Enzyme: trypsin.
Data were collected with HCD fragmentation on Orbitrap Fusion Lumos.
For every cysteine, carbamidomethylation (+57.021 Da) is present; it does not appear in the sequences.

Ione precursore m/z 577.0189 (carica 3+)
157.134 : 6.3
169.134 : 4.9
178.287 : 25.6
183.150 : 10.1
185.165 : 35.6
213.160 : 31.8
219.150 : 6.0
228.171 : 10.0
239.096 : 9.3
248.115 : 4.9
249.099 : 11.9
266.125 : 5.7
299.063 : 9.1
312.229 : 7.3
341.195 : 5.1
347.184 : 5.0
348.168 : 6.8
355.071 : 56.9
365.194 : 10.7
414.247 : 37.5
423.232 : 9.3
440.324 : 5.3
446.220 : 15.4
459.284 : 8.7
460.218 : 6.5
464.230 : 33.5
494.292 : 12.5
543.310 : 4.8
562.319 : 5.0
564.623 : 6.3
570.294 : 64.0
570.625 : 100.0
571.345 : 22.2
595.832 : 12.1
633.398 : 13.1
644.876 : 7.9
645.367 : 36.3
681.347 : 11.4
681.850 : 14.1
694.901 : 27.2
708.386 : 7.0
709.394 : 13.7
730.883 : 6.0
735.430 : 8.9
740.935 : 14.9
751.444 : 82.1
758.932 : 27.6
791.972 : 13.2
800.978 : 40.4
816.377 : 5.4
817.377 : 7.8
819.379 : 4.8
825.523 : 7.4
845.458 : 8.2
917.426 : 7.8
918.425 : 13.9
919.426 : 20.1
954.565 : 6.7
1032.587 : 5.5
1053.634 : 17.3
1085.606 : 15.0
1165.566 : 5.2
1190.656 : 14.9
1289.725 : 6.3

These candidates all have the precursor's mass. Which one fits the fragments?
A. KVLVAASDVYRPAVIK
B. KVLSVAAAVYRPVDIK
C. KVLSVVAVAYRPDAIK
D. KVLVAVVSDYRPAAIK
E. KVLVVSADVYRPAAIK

Final answer: E, KVLVVSADVYRPAAIK. Count the b and y ions that match: 9 for A, 7 for B, 8 for C, 9 for D and 13 for E.

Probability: 99%
Ion assignments: b2 (228.17), int(VLV) (312.23), b4 (440.32), y8++ (459.28), y10-H2O++ (543.31), precursor-NH3+++ (571.35), y11++ (595.83), y12++ (645.37), y13++ (694.90), b14++ (735.43), y14++ (751.44), b15++ (791.97), y15++ (800.98), y9 (1032.59), y10-H2O (1085.61), y11 (1190.66), y12 (1289.73)